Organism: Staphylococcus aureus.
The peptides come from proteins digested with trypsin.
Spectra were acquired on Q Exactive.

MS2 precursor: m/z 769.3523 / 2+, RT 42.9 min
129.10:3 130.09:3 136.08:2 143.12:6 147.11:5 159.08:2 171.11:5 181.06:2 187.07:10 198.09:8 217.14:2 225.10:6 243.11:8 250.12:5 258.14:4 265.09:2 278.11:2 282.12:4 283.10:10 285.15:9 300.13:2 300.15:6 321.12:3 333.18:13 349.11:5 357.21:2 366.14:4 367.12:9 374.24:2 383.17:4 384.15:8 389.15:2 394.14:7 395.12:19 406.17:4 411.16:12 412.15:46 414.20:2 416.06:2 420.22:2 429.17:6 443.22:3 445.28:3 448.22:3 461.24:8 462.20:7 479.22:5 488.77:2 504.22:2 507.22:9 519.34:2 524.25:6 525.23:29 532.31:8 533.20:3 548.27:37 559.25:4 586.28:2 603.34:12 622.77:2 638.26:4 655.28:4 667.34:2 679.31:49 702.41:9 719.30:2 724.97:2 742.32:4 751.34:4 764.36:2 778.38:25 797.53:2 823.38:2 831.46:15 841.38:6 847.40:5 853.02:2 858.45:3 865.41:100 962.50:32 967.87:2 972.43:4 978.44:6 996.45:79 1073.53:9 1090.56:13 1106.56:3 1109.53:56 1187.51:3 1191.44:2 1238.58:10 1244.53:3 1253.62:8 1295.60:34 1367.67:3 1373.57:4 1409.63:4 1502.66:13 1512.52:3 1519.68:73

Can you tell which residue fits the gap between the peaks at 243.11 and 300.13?
A difference of 57.02 is observed; it matches glycine (G), residue mass 57.02.

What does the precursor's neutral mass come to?
From (m/z − 1.00728) × 2 we get 1536.690 Da.

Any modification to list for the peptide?
No modifications to list.

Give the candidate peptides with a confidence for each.
QNGELMSVMSQGEK - 99%

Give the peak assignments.
129.10  y(1)-H2O
130.09  y(1)-NH3
147.11  y(1)
159.08  internal GE-CO
187.07  internal GE
225.10  b(2)-H2O
243.11  b(2)
258.14  y(2)-H2O
282.12  b(3)-H2O
283.10  b(3)-NH3
300.13  b(3)
300.15  internal GEL
333.18  y(3)
411.16  b(4)-H2O
412.15  b(4)-NH3
414.20  internal NGEL
429.17  b(4)
443.22  y(4)-H2O
461.24  y(4)
524.25  b(5)-H2O
525.23  b(5)-NH3
548.27  y(5)
655.28  b(6)-H2O
679.31  y(6)
742.32  b(7)-H2O
778.38  y(7)
841.38  b(8)-H2O
847.40  y(8)-H2O
865.41  y(8)
972.43  b(9)-H2O
978.44  y(9)-H2O
996.45  y(9)
1109.53  y(10)
1187.51  b(11)-H2O
1238.58  y(11)
1244.53  b(12)-H2O
1295.60  y(12)
1373.57  b(13)-H2O
1409.63  y(13)

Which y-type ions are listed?
y1, y3, y4, y5, y6, y7, y8, y9, y10, y11, y12 and y13.

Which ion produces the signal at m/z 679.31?
m/z 679.31 is assigned as y(6), that is, the last 6 residues (MSQGEK), charge 1+.